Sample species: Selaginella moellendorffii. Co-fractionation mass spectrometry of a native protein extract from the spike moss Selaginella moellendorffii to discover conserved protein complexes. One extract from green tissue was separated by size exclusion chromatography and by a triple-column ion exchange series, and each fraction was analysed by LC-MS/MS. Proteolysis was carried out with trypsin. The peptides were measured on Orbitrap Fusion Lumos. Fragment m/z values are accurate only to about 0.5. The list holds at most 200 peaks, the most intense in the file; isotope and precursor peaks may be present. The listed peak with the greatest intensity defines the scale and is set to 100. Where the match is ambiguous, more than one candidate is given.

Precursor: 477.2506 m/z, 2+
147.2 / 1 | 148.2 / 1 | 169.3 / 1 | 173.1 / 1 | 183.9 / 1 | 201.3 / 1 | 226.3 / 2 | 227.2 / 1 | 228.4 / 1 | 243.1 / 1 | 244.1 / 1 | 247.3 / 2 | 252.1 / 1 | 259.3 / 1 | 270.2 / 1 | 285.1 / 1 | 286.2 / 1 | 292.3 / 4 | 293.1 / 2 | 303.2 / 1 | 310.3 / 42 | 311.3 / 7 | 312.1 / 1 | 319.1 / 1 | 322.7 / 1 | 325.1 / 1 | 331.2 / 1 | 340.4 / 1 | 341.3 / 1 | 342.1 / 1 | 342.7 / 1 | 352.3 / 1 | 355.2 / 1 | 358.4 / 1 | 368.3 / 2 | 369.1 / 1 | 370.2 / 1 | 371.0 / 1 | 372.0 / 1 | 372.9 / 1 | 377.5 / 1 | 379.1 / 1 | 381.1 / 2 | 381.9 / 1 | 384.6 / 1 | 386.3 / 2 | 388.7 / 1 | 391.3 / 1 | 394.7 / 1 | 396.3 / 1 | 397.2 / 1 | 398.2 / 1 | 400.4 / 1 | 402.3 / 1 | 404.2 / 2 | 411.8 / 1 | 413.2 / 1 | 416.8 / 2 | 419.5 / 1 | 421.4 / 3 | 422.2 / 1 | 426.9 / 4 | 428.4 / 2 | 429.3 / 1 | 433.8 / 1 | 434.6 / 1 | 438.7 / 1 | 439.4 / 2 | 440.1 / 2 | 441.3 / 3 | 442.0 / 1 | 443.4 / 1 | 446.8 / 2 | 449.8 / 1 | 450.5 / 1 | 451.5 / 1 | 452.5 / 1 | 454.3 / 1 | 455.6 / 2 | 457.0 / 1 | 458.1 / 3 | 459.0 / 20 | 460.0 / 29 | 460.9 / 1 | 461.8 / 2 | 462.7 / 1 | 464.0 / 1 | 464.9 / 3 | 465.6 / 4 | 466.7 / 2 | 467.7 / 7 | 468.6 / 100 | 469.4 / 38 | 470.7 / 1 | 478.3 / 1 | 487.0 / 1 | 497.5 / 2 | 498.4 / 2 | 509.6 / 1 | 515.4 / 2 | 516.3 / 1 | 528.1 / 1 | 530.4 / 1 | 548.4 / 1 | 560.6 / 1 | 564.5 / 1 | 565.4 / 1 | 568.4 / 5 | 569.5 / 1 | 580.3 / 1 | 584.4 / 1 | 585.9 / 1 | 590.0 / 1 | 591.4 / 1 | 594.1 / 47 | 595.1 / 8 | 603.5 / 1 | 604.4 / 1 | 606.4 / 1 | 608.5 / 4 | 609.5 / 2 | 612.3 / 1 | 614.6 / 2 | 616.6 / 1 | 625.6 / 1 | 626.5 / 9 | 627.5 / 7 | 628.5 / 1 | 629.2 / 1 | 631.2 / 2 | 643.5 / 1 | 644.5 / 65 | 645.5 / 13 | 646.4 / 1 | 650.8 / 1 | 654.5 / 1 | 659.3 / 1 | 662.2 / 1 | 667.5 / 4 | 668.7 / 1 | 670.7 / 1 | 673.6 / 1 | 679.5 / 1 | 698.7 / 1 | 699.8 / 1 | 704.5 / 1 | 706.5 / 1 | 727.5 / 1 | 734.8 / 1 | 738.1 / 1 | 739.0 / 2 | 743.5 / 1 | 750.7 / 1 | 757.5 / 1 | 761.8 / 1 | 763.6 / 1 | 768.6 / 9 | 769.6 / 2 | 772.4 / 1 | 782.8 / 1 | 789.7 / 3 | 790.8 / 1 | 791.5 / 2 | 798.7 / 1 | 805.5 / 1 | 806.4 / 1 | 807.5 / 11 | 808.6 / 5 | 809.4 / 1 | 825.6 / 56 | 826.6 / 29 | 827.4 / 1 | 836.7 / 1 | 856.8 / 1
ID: KGTVEEYK
Estimated confidence: 99%
Elemental formula: C42H68N10O15; Error: +0.1 ppm; Cleavages seen: 7 of 7; From protein: Protein disulfide-isomerase (SELMODRAFT_142613, D8R0G0); Residues: 112-119; Observed mass: 952.487 Da
Peak identities: 292.3 y2-H2O+, 310.3 y2+, 421.4 y3-H2O+, 422.2 y3-H2O+ isotope, 439.4 y3+, 468.6 precursor-H2O++, 498.4 b5-NH3+, 515.4 b5+, 516.3 b5+ isotope, 568.4 y4+, 569.5 y4+ isotope, 626.5 b6-H2O+, 644.5 b6+, 645.5 b6+ isotope, 667.5 y5+, 668.7 y5+ isotope, 768.6 y6+, 769.6 y6+ isotope, 807.5 b7+, 825.6 y7+, 826.6 y7+ isotope